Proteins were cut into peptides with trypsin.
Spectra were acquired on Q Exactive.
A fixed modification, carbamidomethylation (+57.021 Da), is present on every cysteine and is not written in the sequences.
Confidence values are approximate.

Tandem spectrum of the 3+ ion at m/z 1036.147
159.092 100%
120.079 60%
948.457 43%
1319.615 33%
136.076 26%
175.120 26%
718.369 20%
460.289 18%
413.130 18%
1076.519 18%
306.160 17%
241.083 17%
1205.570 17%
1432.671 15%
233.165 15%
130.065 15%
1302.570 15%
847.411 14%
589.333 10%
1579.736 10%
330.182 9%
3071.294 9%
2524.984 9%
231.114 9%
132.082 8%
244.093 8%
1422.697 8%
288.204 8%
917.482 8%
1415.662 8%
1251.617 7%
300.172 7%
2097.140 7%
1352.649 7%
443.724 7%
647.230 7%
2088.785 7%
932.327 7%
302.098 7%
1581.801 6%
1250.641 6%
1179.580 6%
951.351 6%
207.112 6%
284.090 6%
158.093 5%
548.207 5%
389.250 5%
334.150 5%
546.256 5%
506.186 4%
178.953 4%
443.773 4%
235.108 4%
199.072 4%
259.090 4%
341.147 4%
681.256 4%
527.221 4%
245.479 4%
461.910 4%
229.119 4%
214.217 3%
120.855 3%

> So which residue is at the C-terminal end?
The residue is arginine (R).

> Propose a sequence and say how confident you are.
EEGDYASESFLIWFINEQTEEEATLR
Confidence in the match: 0.99

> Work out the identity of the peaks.
immonium W = 159.092, immonium F = 120.079, y8 = 948.457, y11 = 1319.615, immonium Y = 136.076, y1 = 175.120, y6 = 718.369, y4 = 460.289, b4-H2O = 413.130, y9 = 1076.519, b2-H2O = 241.083, y10 = 1205.570, y12 = 1432.671, y11-NH3 = 1302.570, y7 = 847.411, y5 = 589.333, y13 = 1579.736, NE internal = 244.093, y2 = 288.204, y12-NH3 = 1415.662, IW internal = 300.172, b6-H2O = 647.230, EGD internal = 302.098, YA-CO internal = 207.112, y1-NH3 = 158.093, y3 = 389.250, YA internal = 235.108, b2 = 259.090

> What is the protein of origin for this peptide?
Ferritin (ftnA, A0A0B7GY71, Treponema phagedenis), residues 110 to 135.